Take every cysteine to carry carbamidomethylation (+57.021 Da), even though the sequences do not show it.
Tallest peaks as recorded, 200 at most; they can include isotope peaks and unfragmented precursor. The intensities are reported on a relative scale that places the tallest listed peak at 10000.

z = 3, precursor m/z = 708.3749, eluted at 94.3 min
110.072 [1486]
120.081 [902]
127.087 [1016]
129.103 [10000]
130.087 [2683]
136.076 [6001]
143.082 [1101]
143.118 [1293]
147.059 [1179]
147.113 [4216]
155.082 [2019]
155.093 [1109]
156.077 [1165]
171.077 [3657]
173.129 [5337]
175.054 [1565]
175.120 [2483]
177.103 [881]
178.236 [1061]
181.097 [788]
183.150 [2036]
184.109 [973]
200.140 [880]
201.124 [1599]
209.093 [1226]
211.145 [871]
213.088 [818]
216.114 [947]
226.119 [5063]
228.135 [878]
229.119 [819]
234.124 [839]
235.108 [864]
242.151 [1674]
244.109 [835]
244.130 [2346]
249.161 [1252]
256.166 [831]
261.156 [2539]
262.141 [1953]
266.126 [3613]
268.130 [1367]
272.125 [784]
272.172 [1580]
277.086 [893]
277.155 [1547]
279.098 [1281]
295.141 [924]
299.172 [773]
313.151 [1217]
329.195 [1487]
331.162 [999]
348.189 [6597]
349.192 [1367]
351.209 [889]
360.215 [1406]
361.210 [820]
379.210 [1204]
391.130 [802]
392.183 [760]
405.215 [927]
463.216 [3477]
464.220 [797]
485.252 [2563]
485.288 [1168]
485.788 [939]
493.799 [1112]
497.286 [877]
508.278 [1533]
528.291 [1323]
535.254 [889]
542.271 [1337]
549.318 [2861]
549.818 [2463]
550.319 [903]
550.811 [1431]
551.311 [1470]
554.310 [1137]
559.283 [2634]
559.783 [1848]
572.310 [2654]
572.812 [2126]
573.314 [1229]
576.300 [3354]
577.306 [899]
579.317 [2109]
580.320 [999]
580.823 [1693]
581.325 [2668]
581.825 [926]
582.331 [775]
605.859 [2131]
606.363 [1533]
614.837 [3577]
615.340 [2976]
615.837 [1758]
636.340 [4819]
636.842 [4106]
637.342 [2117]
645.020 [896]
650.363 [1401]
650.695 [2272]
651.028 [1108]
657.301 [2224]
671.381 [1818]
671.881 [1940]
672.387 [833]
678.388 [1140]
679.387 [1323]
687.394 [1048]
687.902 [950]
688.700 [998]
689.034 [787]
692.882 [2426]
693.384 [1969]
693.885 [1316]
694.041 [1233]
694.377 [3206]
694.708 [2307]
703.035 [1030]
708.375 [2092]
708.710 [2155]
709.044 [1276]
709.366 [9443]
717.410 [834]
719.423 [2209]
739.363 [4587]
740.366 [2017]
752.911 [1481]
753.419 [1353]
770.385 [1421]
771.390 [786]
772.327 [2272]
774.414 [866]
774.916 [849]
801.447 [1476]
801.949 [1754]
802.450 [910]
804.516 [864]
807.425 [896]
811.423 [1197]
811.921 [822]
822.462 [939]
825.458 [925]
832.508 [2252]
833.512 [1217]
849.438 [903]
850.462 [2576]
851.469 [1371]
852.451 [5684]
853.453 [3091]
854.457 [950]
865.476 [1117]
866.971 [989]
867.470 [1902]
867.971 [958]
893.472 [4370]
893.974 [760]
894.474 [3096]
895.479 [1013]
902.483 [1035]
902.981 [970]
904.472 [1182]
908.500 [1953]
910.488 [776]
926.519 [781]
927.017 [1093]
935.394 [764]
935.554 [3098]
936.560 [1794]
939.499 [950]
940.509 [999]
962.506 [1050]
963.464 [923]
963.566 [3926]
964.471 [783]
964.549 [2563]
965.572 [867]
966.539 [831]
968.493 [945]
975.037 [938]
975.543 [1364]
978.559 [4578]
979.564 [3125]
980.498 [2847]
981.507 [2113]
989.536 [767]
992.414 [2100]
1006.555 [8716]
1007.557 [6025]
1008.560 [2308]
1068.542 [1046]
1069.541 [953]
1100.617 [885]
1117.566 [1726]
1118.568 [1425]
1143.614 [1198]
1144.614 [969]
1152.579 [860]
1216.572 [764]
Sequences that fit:
* (+43.01)-MPPRVPTAIHQLYLDSNK [possible, 40%]
Peak assignments:
| m/z | ion |
|---|---|
| 110.072 | immonium H |
| 129.103 | y(1)-H2O |
| 130.087 | y(1)-NH3 |
| 136.076 | immonium Y |
| 147.059 | a(1) |
| 147.113 | y(1) |
| 175.054 | b(1) |
| 244.130 | y(2)-NH3 |
| 261.156 | y(2) |
| 331.162 | y(3)-NH3 |
| 348.189 | y(3) |
| 349.192 | y(3) isotope |
| 379.210 | internal-IHQ |
| 392.183 | internal-YLD |
| 405.215 | internal-QLY |
| 463.216 | y(4) |
| 464.220 | y(4) isotope |
| 542.271 | internal-HQLY |
| 559.283 | y(9)(2+) |
| 559.783 | y(9)(2+) isotope |
| 572.310 | b(10)(2+) |
| 572.812 | b(10)(2+) isotope |
| 573.314 | b(10)(2+) 2nd isotope |
| 576.300 | y(5) |
| 577.306 | y(5) isotope |
| 636.340 | b(11)(2+) |
| 636.842 | b(11)(2+) isotope |
| 637.342 | b(11)(2+) 2nd isotope |
| 650.363 | y(17)(3+) |
| 650.695 | y(17)(3+) isotope |
| 651.028 | y(17)(3+) 2nd isotope |
| 692.882 | b(12)(2+) |
| 693.384 | b(12)(2+) isotope |
| 693.885 | b(12)(2+) 2nd isotope |
| 708.375 | prec(3+) |
| 708.710 | prec(3+) isotope |
| 709.044 | prec(3+) 2nd isotope |
| 739.363 | y(6) |
| 740.366 | y(6) isotope |
| 774.414 | b(13)(2+) |
| 774.916 | b(13)(2+) isotope |
| 852.451 | y(7) |
| 853.453 | y(7) isotope |
| 854.457 | y(7) 2nd isotope |
| 865.476 | a(8) |
| 893.472 | b(8) |
| 894.474 | b(8) isotope |
| 895.479 | b(8) 2nd isotope |
| 926.519 | y(16)(2+) |
| 927.017 | y(16)(2+) isotope |
| 962.506 | y(8)-H2O |
| 975.037 | y(17)(2+) |
| 975.543 | y(17)(2+) isotope |
| 978.559 | a(9) |
| 979.564 | a(9) isotope |
| 1006.555 | b(9) |
| 1007.557 | b(9) isotope |
| 1008.560 | b(9) 2nd isotope |
| 1117.566 | y(9) |
| 1118.568 | y(9) isotope |
| 1143.614 | b(10) |
| 1144.614 | b(10) isotope |

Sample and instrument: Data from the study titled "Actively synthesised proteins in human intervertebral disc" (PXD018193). Origin (species): Homo sapiens. Recorded for this sample: material: annulus fibrosus; clinical group: adolescent idiopathic scoliosis (young, non-degenerated); treatment: ex vivo explant culture with heavy arginine and lysine in hypoxia (1% oxygen); time: 7 days; medium: arginine- and lysine-free alpha-MEM with 10% dialysed FBS, Arg6 and Lys4. Proteins were subjected to digestion with trypsin. Fragmentation by HCD; spectra measured on Orbitrap Fusion Lumos.